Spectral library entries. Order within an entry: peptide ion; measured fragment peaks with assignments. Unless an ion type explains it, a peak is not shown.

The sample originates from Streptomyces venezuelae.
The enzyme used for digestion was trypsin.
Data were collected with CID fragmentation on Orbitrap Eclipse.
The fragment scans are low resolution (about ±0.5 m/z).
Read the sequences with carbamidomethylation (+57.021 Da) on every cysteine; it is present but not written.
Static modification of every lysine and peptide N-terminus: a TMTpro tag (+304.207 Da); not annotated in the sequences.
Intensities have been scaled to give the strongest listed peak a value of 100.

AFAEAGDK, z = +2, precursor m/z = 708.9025
348.38 4 a1
376.29 38 b1
451.36 74 y1
495.32 4 a2
523.31 29 b2
566.49 16 y2 or a3
594.43 27 b3
623.42 24 y3
694.49 52 y4
699.98 28 parent-H2O²⁺
723.47 43 b4
794.51 27 b5
805.48 7 y5-H2O
823.57 26 y5
851.43 7 b6
894.58 30 y6
966.61 100 b7
967.56 6 b7 M+1
1041.63 48 y7
1042.68 6 y7 M+1
Reliability: high, 99%

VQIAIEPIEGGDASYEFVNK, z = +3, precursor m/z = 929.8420
451.38 21 y1
548.38 11 y2-NH3
565.42 92 y2
566.44 13 y2 M+1
645.51 16 b3
664.55 38 y3
716.55 14 b4
746.01 10 y11²⁺
799.69 31 b13²⁺
810.52 13 y12²⁺
811.60 41 y4
812.54 9 y4 M+1
829.61 59 b5
830.64 24 b5 M+1
843.24 18 b14²⁺
906.69 20 y14-H2O²⁺
915.69 45 y14²⁺
940.63 24 y5
941.58 12 y5 M+1
958.70 100 b6
959.69 57 b6 M+1
980.19 20 y15²⁺ or b16-H2O²⁺
989.32 23 b16²⁺
1062.54 20 b17²⁺
1103.67 24 y6
1112.47 76 b18²⁺
1168.84 26 b8
1169.79 23 b8 M+1
1190.83 17 y7
1297.90 18 b9
1298.83 18 b9 M+1
Reliability: high, 99%

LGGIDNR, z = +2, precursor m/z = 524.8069
271.16 1 y2-H2O
272.13 9 y2-NH3
289.17 73 y2
418.35 6 b1
516.18 14 parent-H2O²⁺
532.38 2 b3
631.36 5 y6
645.50 3 b4
760.55 100 b5
874.60 3 b6
Reliability: high, 98%

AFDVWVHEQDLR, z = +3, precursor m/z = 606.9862
288.21 33 y2
399.25 6 y6²⁺
448.65 2 y7²⁺
531.36 2 y4
541.85 4 y8²⁺
580.34 6 b7²⁺
591.46 16 y9²⁺
638.41 13 b3
644.95 5 b8²⁺
660.39 5 y5
708.95 2 b9²⁺
737.46 9 b4
766.52 100 b10²⁺
797.46 12 y6
896.57 2 y7
923.58 5 b5
1022.67 7 b6
Reliability: high, 99%